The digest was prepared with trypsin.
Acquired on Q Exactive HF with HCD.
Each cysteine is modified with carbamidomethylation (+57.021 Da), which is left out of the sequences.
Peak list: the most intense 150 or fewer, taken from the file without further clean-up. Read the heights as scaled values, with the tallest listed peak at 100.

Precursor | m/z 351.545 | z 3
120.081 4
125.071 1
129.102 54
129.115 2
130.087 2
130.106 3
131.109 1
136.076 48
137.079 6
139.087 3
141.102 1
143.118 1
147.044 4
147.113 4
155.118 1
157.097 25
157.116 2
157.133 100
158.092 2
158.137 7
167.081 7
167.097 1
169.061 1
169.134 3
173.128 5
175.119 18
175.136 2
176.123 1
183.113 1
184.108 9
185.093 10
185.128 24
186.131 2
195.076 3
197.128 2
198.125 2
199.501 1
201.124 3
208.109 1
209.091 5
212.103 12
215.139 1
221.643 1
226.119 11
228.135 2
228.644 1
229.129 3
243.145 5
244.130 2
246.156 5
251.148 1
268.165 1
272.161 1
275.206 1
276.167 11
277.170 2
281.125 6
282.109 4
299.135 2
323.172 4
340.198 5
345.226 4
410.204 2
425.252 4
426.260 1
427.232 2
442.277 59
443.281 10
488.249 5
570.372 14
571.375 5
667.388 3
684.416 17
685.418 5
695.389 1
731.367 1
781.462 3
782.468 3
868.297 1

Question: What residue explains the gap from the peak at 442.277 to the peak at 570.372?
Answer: The step is 128.095; lysine (K) has residue mass 128.095 and matches it.

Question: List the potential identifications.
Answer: ALSPNKPVAR (99%)

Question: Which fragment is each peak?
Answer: 129.115 Imm-R, 157.097 int. SP-CO, 157.133 a2, 158.092 y1-NH3, 158.137 a2 M+1, 167.081 int. SP-H2O, 169.134 int. PV-CO, 173.128 int. LS-CO, 175.119 y1, 176.123 y1 M+1, 183.113 int. LS-H2O, 184.108 int. PN-CO, 185.093 int. SP, 185.128 b2, 186.131 b2 M+1, 197.128 int. PV, 201.124 int. LS, 212.103 int. PN, 221.643 y4++, 229.129 y2-NH3, 243.145 int. NK, 246.156 y2, 268.165 int. PVA, 272.161 b3, 281.125 int. SPN-H2O, 299.135 int. SPN, 340.198 int. PNK, 345.226 y3, 425.252 y4-NH3, 427.232 int. SPNK, 442.277 y4, 443.281 y4 M+1, 570.372 y5, 571.375 y5 M+1, 667.388 y6-NH3, 684.416 y6, 685.418 y6 M+1, 781.462 y7, 782.468 y7 M+1

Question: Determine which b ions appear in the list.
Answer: b2 and b3.

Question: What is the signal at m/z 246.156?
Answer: The signal at m/z 246.156 is annotated y2: the last 2 residues (AR), charge 1+.